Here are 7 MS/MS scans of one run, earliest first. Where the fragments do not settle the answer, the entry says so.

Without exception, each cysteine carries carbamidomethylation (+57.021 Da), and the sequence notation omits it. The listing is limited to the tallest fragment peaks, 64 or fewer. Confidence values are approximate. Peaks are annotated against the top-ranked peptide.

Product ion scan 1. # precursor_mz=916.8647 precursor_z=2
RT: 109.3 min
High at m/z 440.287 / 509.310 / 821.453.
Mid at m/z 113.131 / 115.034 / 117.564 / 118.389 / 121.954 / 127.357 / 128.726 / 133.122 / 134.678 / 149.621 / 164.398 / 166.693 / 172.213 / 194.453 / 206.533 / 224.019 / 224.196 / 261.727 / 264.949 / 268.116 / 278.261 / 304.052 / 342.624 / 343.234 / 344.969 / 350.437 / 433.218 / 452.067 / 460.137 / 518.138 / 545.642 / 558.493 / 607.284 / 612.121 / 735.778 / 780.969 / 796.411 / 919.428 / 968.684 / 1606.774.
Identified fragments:
440.287: y4
821.453: y8-H3PO4
509.310: y5-H3PO4
919.428: y8
607.284: y5
343.234: y3
Proposed peptides:
1. AELGM(ox)NDS(ph)PSQS(ph)PPVK - 90%
Chemical formula: C69H115N19O33P2S | Calculated mass: 1831.7101 Da | Precursor mass error: +2.6 ppm | Cleavages seen: 4 of 15 | Order taken from the database: A1-S8, P9-Q11, P14-K16

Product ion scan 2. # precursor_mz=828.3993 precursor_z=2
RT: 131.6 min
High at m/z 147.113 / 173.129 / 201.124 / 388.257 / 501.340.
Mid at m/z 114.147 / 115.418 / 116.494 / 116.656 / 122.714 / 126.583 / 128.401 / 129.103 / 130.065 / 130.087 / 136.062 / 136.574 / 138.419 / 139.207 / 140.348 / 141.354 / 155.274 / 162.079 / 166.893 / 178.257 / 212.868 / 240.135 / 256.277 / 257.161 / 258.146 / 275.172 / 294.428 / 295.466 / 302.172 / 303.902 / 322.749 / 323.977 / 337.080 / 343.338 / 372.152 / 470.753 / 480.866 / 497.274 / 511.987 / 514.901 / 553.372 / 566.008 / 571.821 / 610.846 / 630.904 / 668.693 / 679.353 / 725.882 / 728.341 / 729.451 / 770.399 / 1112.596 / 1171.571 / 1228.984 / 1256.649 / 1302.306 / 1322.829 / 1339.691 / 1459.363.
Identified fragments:
173.129: a2
201.124: b2
388.257: y3
501.340: y4
147.113: y1
258.146: y2-NH3
728.341: y13 2+
275.172: y2
1112.596: y10-H3PO4
729.451: y6
257.161: y2-H2O
1256.649: y12-H3PO4
679.353: y13-H3PO4 2+
129.103: y1-H2O
302.172: b3
130.087: y1-NH3
Proposed peptides:
1. SLTGSGS(ph)QEDLLLQK - 85%
2. SLTGS(ph)GSQEDLLLQK - 15%
The doubt is over which residue is modified.
Chemical formula: C66H115N18O29P | Calculated mass: 1654.7815 Da | Precursor mass error: +1.5 ppm | Cleavages seen: 7 of 14 | Order taken from the database: S1-L2, G4-E9, D10-L11

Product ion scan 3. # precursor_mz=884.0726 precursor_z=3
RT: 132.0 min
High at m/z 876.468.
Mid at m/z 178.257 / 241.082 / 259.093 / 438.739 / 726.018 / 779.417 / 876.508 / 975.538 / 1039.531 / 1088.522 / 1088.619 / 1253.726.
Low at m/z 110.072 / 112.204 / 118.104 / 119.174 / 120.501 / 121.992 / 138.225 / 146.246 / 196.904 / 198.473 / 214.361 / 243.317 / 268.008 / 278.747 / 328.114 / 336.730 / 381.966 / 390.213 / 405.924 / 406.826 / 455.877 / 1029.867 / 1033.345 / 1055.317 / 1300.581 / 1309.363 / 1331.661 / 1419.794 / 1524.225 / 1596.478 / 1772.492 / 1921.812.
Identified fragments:
876.468: y8
975.538: y9
438.739: y8 2+
1088.619: y10
1039.531: y19-H3PO4 2+
241.082: int. EE-H2O
1088.522: y19 2+
259.093: int. EE
779.417: y7
328.114: b3-H2O
390.213: y7 2+
110.072: H immonium
Proposed peptides:
1. ESEEPTS(ph)PQSLCHLVPPALGHER - 35%
2. ESEEPTSPQS(ph)LCHLVPPALGHER - 15%
3. ESEEPT(ph)SPQSLCHLVPPALGHER - 5%
The doubt is over which residue is modified.

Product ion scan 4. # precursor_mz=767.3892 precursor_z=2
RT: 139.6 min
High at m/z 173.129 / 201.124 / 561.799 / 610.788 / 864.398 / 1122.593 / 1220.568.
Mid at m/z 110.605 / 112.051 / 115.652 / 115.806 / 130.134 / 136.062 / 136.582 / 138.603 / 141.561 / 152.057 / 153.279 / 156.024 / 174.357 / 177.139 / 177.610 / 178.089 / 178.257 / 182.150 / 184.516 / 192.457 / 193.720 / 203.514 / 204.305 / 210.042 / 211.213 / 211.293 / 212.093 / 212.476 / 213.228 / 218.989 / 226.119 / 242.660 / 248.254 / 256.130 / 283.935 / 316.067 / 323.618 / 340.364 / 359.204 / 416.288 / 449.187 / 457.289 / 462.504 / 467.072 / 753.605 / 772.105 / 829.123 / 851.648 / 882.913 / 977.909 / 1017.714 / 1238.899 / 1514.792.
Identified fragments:
1220.568: y11
1122.593: y11-H3PO4
610.788: y11 2+
173.129: a2
864.398: y7
201.124: b2
561.799: y11-H3PO4 2+
256.130: int. PSA
359.204: y3
Proposed peptides:
1. SLIPSATPQLS(ph)PSR - 85%
Chemical formula: C63H109N18O24P | Calculated mass: 1532.7600 Da | Precursor mass error: +2.5 ppm | Cleavages seen: 4 of 13 | Order taken from the database: S1-L2, P4-T7, P8-S11, P12-R14

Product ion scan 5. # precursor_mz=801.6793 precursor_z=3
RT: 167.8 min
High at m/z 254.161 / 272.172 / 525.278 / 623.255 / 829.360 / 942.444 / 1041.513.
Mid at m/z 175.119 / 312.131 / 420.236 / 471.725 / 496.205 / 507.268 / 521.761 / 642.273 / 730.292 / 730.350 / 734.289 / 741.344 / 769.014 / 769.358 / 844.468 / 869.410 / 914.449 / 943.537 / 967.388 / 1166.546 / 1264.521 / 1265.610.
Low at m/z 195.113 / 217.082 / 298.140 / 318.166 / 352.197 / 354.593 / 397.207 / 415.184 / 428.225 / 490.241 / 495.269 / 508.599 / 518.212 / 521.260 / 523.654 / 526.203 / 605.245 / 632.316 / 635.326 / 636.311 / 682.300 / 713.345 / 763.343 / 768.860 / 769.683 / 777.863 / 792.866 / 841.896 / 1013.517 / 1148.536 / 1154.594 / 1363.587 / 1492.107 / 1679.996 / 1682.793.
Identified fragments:
272.172: y2
942.444: b9
254.161: y2-H2O
829.360: b8
769.014: precursor-H3PO4 3+
914.449: a9
471.725: b9 2+
175.119: y1
415.184: b8 2+
682.300: y13-H3PO4 2+
Proposed peptides:
1. MRGQDSGPLSS(ph)PGPFLAS(ph)EGPR - 55%

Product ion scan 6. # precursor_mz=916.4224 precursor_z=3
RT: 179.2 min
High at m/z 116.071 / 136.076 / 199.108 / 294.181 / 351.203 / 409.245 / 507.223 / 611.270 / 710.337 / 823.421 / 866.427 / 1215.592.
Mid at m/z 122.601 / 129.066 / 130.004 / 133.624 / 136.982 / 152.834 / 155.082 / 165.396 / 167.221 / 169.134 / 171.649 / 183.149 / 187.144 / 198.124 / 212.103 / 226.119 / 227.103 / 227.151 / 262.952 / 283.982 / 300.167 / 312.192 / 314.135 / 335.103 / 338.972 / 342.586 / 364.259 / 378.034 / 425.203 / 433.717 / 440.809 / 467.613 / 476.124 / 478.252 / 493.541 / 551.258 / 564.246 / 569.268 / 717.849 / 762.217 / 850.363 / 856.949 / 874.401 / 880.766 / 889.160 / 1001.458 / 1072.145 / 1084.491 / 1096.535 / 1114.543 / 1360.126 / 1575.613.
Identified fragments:
199.108: y2-H3PO4
116.071: y1
409.245: b4
823.421: b8
1215.592: b11
866.427: y9-H3PO4
611.270: int. PPTEGE
507.223: y4
136.076: Y immonium
1114.543: b10
425.203: int. PPTE
183.149: a2
312.192: y3-H3PO4
226.119: int. PGA
314.135: int. PES
564.246: y5
1096.535: b10-H2O
Proposed peptides:
1. LPPTEGEVYQTPGAGQGTPESSGPLT(ph)P - 90%
Chemical formula: C116H180N29O46P | Calculated mass: 2746.2375 Da | Precursor mass error: +2.9 ppm | Cleavages seen: 7 of 26 | Order taken from the database: L1-T4, E5-V8, Y9-Q10, P12-S22, P24-T26

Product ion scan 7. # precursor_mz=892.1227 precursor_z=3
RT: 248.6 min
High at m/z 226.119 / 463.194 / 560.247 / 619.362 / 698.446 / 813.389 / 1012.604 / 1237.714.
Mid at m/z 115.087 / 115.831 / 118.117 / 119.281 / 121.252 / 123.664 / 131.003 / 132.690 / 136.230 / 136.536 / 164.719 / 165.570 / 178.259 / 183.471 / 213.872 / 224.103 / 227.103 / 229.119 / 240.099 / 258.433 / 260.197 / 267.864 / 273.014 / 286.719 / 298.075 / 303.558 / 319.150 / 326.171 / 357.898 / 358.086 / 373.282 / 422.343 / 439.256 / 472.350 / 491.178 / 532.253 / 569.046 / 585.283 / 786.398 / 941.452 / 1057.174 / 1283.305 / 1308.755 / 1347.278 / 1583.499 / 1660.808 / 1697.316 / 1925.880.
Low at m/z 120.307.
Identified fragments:
1237.714: y11
619.362: y11 2+
813.389: b9-H3PO4
226.119: int. PQ
698.446: y6
1012.604: y9
463.194: b5-H3PO4
560.247: b6-H3PO4
1308.755: y12
941.452: b10-H3PO4
229.119: int. LD
472.350: y4
439.256: int. PEVL
326.171: int. PEV
227.103: int. PE
260.197: y2
373.282: y3
240.099: b2
Proposed peptides:
1. (pyro)-QQGPS(ph)PPGVQLDVAPQSLNPEVLLK - 99%
Chemical formula: C116H189N30O40P | Calculated mass: 2673.3415 Da | Precursor mass error: +1.8 ppm | Cleavages seen: 8 of 24 | Order taken from the database: Q1-Q2, G3-V13, P15-Q16, S17-N19, P20-E21, L24-K25

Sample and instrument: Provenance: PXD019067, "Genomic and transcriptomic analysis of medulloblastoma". The sample analysed here came from Mus musculus. Recorded for this sample: material: cerebellar neural progenitor cells (primary culture); extract: phosphopeptides. Protease for the digest: trypsin. Mass spectrometer: LTQ Orbitrap Elite.